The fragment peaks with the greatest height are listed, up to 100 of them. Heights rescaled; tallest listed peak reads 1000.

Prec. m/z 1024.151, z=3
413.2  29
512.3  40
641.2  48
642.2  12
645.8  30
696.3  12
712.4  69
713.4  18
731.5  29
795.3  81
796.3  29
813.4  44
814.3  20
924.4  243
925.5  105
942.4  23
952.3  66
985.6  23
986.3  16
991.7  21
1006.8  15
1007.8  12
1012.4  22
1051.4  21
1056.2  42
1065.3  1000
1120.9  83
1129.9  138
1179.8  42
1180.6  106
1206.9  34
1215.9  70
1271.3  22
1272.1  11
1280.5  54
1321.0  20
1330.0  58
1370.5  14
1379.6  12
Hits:
#1 (+42.01)-ATVVVEATEPEPSGSIGNPAASTS(+79.97)PSLSHR [0.50]
#2 (+42.01)-ATVVVEATEPEPSGSIGNPAAS(+79.97)TSPSLSHR [0.15]
#3 (+42.01)-ATVVVEATEPEPSGSIGNPAASTSPSLS(+79.97)HR [0.10]
#4 (+42.01)-ATVVVEATEPEPSGSIGNPAAST(+79.97)SPSLSHR [0.05]
#5 something unlisted [0.20]
Organism: Mus musculus
Precursor neutral mass: 3069.431 Da
Interpreted peaks, taking the likeliest candidate:
ion	m/z
b4+	413.2
b6+	641.2
b6+ iso1	642.2
y12++	645.8
y6+	696.3
b7+	712.4
b7+ iso1	713.4
y14++	731.5
b8-H2O+	795.3
b8+	813.4
b8+ iso1	814.3
b9-H2O+	924.4
b9-H2O+ iso1	925.5
b9+	942.4
y9+	1051.4
y21++	1065.3
y22-NH3++ or y22-H2O++	1120.9
y22++	1129.9

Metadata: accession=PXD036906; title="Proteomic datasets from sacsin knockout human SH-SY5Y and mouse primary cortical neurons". The material is from Mus musculus. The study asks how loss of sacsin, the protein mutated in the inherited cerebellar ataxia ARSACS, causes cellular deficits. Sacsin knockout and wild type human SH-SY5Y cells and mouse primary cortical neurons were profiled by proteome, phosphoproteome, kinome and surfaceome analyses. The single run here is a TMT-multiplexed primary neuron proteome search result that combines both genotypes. Enzyme: trypsin. Fragmentation was done with CID. Low-resolution MS/MS; allow 0.5 m/z on fragment masses.